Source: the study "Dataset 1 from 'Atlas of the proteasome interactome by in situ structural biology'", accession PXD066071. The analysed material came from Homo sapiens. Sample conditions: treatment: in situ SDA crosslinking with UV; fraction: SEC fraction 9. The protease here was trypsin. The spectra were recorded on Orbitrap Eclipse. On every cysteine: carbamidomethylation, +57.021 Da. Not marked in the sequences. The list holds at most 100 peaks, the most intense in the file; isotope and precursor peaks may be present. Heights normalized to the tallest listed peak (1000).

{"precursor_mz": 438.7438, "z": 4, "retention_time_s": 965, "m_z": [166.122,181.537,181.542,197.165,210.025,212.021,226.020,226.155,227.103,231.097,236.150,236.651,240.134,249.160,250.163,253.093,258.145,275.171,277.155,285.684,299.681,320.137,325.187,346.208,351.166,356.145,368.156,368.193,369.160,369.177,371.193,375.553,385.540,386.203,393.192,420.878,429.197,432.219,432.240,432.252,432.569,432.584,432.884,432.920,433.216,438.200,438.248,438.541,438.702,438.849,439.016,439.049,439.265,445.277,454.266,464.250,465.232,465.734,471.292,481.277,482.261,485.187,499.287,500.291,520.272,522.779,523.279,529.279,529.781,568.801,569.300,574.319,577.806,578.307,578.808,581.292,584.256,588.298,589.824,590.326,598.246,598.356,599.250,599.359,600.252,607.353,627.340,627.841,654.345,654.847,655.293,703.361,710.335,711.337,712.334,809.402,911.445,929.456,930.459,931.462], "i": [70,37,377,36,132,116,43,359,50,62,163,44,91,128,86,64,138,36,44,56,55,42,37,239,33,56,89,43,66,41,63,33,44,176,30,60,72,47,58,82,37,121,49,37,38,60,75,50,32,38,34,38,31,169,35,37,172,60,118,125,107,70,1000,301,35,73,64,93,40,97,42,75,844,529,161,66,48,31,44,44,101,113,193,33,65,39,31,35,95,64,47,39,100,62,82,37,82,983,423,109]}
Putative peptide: KEQIVPKPEEEVAQK, 99%
Formula: C77H130N20O26
Monoisotopic mass: 1750.9465 Da
Error: -0.2 ppm
Matched intensity: 70%
Cleavages seen: 11 of 14
Protein: Large ribosomal subunit protein uL22 (RPL17, P18621)
Location: 153-167
Species: Homo sapiens
Precursor neutral mass: 1750.946 Da
Cleavage: one end was not made by the enzyme
Stretches of unproven order: K1-E2, P8-E9, Q14-K15
Fragment assignments: 499.287 b4; 929.456 y8; 577.806 y10^2+; 578.307 y10^2+ iso1; 930.459 y8 iso1; 226.155 int(PK); 500.291 b4 iso1; 346.208 y3; 386.203 b3; 465.232 y8^2+; 445.277 y4; 578.808 y10^2+ iso2; 258.145 b2; 481.277 b4-H2O; 471.292 a4; 598.356 b5; 931.462 y8 iso2; 482.261 b4-NH3; 710.335 int(PKPEEE); 568.801 y10-H2O^2+; 654.345 b11^2+; 529.279 y9^2+; 240.134 b2-H2O; 911.445 y8-H2O; 574.319 y5; 429.197 int(EEVA); 485.187 int(PEEE); 581.292 int(PKPEE); 654.847 b11^2+ iso1; 371.193 int(EQI); 711.337 int(PKPEEE) iso1; 465.734 y8^2+ iso1; 356.145 int(PEE); 299.681 b5^2+; 227.103 int(PE); 584.256 int(PEEEV); 655.293 int(PEEEVA); 385.540 y10^3+; 590.326 b10^2+ iso1; 589.824 b10^2+; 368.193 b3-H2O; 569.300 y10-H2O^2+ iso1; 369.177 b3-NH3; 529.781 y9^2+ iso1; 703.361 y6; 275.171 y2; 520.272 y9-H2O^2+; 627.841 y11^2+ iso1; 599.359 b5 iso1; 627.340 y11^2+